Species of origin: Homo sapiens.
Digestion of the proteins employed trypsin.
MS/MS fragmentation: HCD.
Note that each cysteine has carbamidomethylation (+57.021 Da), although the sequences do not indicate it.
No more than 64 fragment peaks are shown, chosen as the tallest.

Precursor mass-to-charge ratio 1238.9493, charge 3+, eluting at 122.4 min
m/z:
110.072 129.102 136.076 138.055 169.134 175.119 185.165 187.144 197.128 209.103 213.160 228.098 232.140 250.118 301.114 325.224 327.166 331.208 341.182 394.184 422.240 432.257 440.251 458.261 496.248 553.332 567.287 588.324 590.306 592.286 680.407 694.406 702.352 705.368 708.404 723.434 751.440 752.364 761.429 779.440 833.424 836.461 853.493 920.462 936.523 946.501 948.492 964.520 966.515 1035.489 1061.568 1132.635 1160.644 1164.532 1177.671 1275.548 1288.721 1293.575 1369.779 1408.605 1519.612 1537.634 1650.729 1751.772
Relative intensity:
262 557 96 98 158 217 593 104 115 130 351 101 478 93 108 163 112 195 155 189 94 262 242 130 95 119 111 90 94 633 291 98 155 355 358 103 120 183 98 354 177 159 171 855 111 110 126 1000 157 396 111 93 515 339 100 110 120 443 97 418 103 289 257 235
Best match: VLSGTIHAGQPVKVLGENYTLEDEEDSQICTVGR [firm]
Mods: only the fixed ones
Calculated mass: 3713.8207 Da
Bonds covered: 24 of 33
Species: Homo sapiens
Observed mass: 3713.826 Da
Ions assigned:
110.07  imm H
136.08  imm Y
169.13  int(PV-CO)
175.12  y(1)
185.17  a(2)
197.13  int(PV)
209.10  int(HA)
213.16  b(2)
232.14  y(2)
301.11  int(GEN)
325.22  int(PVK)
331.21  y(3)
394.18  int(HAGQ)
432.26  y(4)
440.25  b(5)-H2O
458.26  b(5)
553.33  b(6)-H2O
592.29  y(5)
680.41  a(7)
694.41  b(14)++
705.37  y(6)
708.40  b(7)
761.43  b(8)-H2O
779.44  b(8)
833.42  y(7)
836.46  b(9)
920.46  y(8)
936.52  a(10)
964.52  b(10)
1035.49  y(9)
1061.57  b(11)
1160.64  b(12)
1164.53  y(10)
1293.58  y(11)
1408.61  y(12)
1537.63  y(13)
1650.73  y(14)
1751.77  y(15)